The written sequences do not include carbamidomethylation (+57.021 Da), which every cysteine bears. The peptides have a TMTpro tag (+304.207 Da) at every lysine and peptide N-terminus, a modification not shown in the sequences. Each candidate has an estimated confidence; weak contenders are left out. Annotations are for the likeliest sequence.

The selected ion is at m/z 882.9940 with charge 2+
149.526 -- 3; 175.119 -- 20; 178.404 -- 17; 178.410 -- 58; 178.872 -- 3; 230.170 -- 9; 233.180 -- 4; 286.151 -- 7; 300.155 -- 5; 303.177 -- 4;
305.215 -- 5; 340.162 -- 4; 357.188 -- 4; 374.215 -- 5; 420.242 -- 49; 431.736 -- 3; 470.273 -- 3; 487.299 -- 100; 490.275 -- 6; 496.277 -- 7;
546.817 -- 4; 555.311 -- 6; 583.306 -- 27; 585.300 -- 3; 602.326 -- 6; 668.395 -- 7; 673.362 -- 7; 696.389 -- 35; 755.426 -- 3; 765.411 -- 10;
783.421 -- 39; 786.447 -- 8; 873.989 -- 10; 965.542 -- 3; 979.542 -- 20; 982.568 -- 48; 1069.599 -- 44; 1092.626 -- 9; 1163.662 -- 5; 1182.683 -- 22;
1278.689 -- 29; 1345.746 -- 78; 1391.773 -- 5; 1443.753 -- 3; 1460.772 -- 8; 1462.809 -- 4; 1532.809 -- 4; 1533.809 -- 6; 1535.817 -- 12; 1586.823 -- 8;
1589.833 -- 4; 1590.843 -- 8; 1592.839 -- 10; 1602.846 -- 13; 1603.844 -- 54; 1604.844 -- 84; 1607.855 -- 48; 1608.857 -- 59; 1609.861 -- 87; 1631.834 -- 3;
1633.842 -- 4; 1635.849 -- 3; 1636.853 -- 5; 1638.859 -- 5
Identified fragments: 175.119 [y1], 303.177 [y2], 374.215 [y3], 487.299 [y4], 602.326 [y5], 673.362 [y6], 786.447 [y7], 982.568 [y9], 1069.599 [y10], 1182.683 [y11], 1345.746 [y12], 420.242 [b1], 583.306 [b2], 696.389 [b3], 783.421 [b4], 979.542 [b6], 1092.626 [b7], 1163.662 [b8], 1278.689 [b9], 1391.773 [b10], 1462.809 [b11], 286.151 [y2-17], 357.188 [y3-17], 470.273 [y4-17], 585.300 [y5-17], 965.542 [y9-17], 765.411 [b4-18], 555.311 [a2], 668.395 [a3], 755.426 [a4], 873.989 [parent-18^2], 300.155 [internal LAD], 496.277 [internal PVLAD], 305.215 [intact tag]
ID: DYLSPVLADLAQR (99%)
Mass error: -0.4 ppm
Explained intensity: 54%
Bonds covered: 11 of 12
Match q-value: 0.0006
From protein: Ribosome-releasing factor 2, mitochondrial (GFM2, Q969S9)
Order taken from the database: P5-V6

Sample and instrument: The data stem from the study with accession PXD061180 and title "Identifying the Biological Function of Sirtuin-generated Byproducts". Species of origin: Homo sapiens. The sample: strain: HCT116; material: cell lysate; extract: soluble fraction after 48-58 °C heat gradient; multiplexed treatments: water control, O-acetyl-ADP-ribose, ADP-ribose, nicotinamide, NAD, AMP (1 mM each). The digest was prepared with trypsin. Acquisition details: instrument Orbitrap Fusion Lumos, fragmentation HCD.